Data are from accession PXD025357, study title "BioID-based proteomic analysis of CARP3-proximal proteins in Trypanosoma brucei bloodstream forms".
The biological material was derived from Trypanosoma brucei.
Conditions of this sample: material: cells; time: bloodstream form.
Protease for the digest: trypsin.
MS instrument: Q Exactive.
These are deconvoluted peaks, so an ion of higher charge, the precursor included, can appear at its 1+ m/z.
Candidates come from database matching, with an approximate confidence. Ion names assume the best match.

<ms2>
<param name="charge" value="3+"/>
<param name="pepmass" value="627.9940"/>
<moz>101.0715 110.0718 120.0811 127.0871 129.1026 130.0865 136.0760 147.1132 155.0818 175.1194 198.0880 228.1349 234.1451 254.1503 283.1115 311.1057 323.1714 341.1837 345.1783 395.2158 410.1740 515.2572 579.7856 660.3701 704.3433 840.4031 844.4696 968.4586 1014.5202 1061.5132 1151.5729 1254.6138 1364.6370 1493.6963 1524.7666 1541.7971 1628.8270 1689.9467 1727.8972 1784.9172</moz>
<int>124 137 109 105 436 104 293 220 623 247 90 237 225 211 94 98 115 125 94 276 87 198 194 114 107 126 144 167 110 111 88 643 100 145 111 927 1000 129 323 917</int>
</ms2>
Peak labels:
* 147.1132 = y1
* 234.1451 = y2
* 1541.7971 = y14
* 1628.8270 = y15
* 1727.8972 = y16
* 1784.9172 = y17
* 155.0818 = b2
* 254.1503 = b3
* 341.1837 = b4
* 704.3433 = b14(2+)
* 129.1026 = y1-H2O
* 130.0865 = y1-NH3
* 345.1783 = y3-NH3
* 1524.7666 = y14-NH3
* 323.1714 = b4-H2O
* 127.0871 = a2
* 101.0715 = immonium Q
Suggested sequence: PGVSPGRPNSSLEELQSK
Reliability: probable, 90%
Theoretical neutral mass: 1880.9592 Da
Precursor error: +0.5 ppm
Explained intensity: 59%
Backbone bonds with an ion: 7 of 17
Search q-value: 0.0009
Organism: Trypanosoma brucei
Order taken from the database: P5-E14, L15-Q16